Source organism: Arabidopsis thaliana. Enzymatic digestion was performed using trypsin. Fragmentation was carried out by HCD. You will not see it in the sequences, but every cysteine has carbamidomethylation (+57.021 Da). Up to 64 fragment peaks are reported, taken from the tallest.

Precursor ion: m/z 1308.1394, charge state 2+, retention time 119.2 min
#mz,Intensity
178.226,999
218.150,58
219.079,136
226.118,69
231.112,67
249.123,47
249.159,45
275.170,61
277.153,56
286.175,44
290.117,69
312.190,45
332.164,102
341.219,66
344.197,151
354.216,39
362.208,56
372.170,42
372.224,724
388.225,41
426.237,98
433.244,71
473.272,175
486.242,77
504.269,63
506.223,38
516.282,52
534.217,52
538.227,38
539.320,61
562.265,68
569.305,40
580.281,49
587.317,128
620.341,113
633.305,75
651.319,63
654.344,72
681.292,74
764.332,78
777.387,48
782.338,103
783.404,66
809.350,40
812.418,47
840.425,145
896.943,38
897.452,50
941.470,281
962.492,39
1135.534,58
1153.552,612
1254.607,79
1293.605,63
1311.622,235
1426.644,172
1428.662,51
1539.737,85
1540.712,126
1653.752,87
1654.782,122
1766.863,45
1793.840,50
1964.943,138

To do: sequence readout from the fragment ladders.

The precursor ion (m/z 1308.1394, charge 2+) has a neutral mass of 2614.264 Da.

y series, reading in from the C-terminus, initial value water plus a proton (19.018):
y2 218.150: +199.132 = a gap consistent with A + K
y3 275.170: +57.020 = G
y4 372.224: +97.054 = P
y5 473.272: +101.048 = T
y6 620.341: +147.069 = F
y7 783.404: +163.063 = Y
y8 840.425: +57.021 = G
y9 941.470: +101.045 = T
y11 1153.552: +212.082 = a gap consistent with D + P
y12 1254.607: +101.055 = T
y13 1311.622: +57.015 = G
y14 1426.644: +115.022 = D
y15 1539.737: +113.093 = L/I
y17 1766.863: +227.126 = a gap consistent with A + R, or L/I + N, or Q + V
From the last y ion to the intact peptide (MH+): 848.41 = an unassigned stretch

In the b series, reading runs from the N-terminus and begins at a proton (1.007):
b2 249.123: +248.116 = a gap consistent with F + T
b3 362.208: +113.085 = L/I
b4 433.244: +71.036 = A
b5 580.281: +147.037 = M(+15.99)
b6 651.319: +71.038 = A
b ion 962.492: +311.173 = an unassigned stretch

Given the precursor mass, the b ion at 651.319 and the y ion at 1766.863 break bonds that are 198.10 apart: a gap consistent with P + T
Given the precursor mass, the b ion at 962.492 and the y ion at 1766.863 break bonds that are 113.08 apart: L/I
Given the precursor mass, the b ion at 962.492 and the y ion at 1539.737 break bonds that are 114.05 apart: N

Putting the steps together: [248.116]LAM(+15.99)A[198.10]LNLDGT[212.082]TGYFTPG[199.132]. This is not a full sequence. Any L could be I.

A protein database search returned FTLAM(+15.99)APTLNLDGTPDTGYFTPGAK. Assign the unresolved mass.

248.116 Da is FT, whose residues add up to 248.116.
198.10 Da is PT, whose residues add up to 198.100.
212.082 Da is PD, whose residues add up to 212.080.
199.132 Da is AK, whose residues add up to 199.132.
Whole peptide: calculated 2614.263 Da, measured 2614.264.

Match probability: 0.99
What each peak is:
| m/z | ion |
|---|---|
| 218.150 | y(2) |
| 219.079 | internal AM(+15.99) |
| 226.118 | internal PGA |
| 231.112 | b(2)-18 |
| 249.123 | b(2) |
| 275.170 | y(3) |
| 286.175 | internal TLA |
| 290.117 | internal AM(+15.99)A |
| 312.190 | internal PTL |
| 332.164 | internal LAM(+15.99) |
| 341.219 | internal LNL |
| 344.197 | b(3)-18 |
| 354.216 | y(4)-18 |
| 362.208 | b(3) |
| 372.224 | y(4) |
| 426.237 | internal PTLN |
| 433.244 | b(4) |
| 473.272 | y(5) |
| 516.282 | b(5)-64 |
| 534.217 | internal PDTGY |
| 539.320 | internal PTLNL |
| 562.265 | b(5)-18 |
| 580.281 | b(5) |
| 587.317 | b(6)-64 |
| 620.341 | y(6) |
| 633.305 | b(6)-18 |
| 651.319 | b(6) |
| 654.344 | internal PTLNLD |
| 681.292 | internal PDTGYF |
| 783.404 | y(7) |
| 840.425 | y(8) |
| 941.470 | y(9) |
| 962.492 | b(9) |
| 1135.534 | y(11)-18 |
| 1153.552 | y(11) |
| 1254.607 | y(12) |
| 1293.605 | y(13)-18 |
| 1311.622 | y(13) |
| 1426.644 | y(14) |
| 1539.737 | y(15) |
| 1766.863 | y(17) |
| 1964.943 | y(19) |